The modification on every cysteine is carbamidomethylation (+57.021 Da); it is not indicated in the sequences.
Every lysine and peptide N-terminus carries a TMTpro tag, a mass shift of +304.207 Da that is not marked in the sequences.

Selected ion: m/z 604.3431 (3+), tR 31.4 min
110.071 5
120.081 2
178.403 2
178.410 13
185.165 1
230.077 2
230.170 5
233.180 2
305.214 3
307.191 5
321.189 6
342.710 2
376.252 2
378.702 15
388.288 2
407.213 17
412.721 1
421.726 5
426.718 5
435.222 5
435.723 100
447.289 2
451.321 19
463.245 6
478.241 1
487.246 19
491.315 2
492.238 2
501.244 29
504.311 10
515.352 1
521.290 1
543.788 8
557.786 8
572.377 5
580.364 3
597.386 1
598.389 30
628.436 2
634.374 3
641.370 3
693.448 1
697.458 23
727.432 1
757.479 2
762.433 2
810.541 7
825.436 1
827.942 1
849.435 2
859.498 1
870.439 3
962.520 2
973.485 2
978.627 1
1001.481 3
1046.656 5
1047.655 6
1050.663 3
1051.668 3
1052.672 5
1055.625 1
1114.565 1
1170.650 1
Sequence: AAGHDGGMIVFK (99%)
Modified residues: only the fixed ones | Elemental formula: C69[13C]14H133N17[15N]4O21S | Calculated mass: 1810.0057 Da | Precursor mass error: +1.0 ppm | Intensity explained: 70% | Cleavages seen: 11 of 11 | Taxon: Homo sapiens | Neutral mass: 1810.007 Da | Order not fixed by the main ion series: none
Identified fragments: 110.071: imm. H; 120.081: imm. F; 230.077: DGG internal; 305.214: tag ion; 321.189: b4(2+); 376.252: b1; 378.702: b5(2+); 407.213: b6(2+); 426.718: b7-H2O(2+); 435.723: b7(2+); 447.289: b2; 451.321: y1; 492.238: b8-H2O(2+); 501.244: b8(2+); 504.311: b3; 557.786: b9(2+); 598.389: y2; 641.370: b4; 697.458: y3; 810.541: y4; 870.439: b7; 973.485: a8; 1001.481: b8; 1055.625: y7; 1114.565: b9; 1170.650: y8

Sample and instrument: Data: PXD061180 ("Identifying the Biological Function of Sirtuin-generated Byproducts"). The analysed material came from Homo sapiens. Recorded for this sample: strain: HCT116; material: cell lysate; extract: soluble fraction after 48-58 °C heat gradient; multiplexed treatments: water control, O-acetyl-ADP-ribose, ADP-ribose, nicotinamide, NAD, AMP (1 mM each). Enzyme used for proteolysis: trypsin. Acquisition details: instrument Orbitrap Fusion Lumos, fragmentation HCD.